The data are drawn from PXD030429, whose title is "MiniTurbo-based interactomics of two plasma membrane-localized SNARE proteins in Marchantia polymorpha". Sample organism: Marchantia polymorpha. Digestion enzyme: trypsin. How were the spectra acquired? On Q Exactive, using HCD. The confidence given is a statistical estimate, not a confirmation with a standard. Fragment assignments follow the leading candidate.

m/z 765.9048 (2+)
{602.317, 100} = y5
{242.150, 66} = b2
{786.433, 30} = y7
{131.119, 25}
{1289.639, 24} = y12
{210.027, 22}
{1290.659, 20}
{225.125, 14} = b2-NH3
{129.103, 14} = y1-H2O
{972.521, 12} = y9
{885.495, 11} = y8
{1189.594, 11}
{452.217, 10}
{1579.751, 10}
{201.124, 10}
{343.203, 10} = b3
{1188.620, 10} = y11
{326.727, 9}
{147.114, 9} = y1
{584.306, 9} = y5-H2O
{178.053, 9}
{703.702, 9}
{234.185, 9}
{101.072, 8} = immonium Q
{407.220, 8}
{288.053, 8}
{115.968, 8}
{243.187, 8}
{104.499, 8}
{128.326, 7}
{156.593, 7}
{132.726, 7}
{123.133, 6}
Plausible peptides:
1. LQTTDSVAIPTQEK (0.99)
Mods: none; Elemental formula: C65H111N17O25; Monoisotopic mass: 1529.7937 Da; Precursor error: +0.9 ppm; Intensity explained: 60%; Protein: C2H2-type domain-containing protein (AXG93_2294s1380, A0A176WEI8); Location: 638-651; Precursor neutral mass: 1529.795 Da; Order taken from the database: L1-Q2, T4-D5, A8-I9, P10-E13